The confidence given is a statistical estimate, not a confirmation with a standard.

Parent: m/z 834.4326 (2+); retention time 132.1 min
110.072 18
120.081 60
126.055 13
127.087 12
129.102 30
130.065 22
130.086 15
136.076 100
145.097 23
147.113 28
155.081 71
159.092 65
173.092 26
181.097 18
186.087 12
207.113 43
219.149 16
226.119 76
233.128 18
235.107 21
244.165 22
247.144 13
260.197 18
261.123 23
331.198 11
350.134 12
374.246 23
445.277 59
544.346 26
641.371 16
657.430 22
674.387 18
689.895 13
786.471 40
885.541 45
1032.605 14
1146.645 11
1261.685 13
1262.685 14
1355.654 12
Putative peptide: ATAYDNFVELVANLK
ID confidence: 99%
Modified residues: none
Cleavages seen: 11 of 14
Cleavage: one end was not made by the enzyme
Order not shown by the fragments: A1-T2, A3-Y4, A12-N13
Labelled peaks:
y1 147.113
y2 260.197
y4 445.277
y5 544.346
y6 657.430
y7 786.471
y8 885.541
y9 1032.605
y10 1146.645
y11 1261.685
b2 173.092
y1-H2O 129.102
y1-NH3 130.086
b2-H2O 155.081
b3-H2O 226.119
a2 145.097
int. AN 186.087
int. AY-CO 207.113
int. FV-CO 219.149
int. AY 235.107
int. FV 247.144
int. AYD 350.134
imm F 120.081
imm Y 136.076
y11 13C 1262.685

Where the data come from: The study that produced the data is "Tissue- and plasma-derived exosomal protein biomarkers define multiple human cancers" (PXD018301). Organisms in this study: Homo sapiens and Mus musculus. Sample conditions: strain: Pan02 (pancreatic cancer cell line); material: exosomes from cell culture supernatant; extract: sequential ultracentrifugation, tryptic digest. The sample was digested using trypsin. Fragmentation = HCD.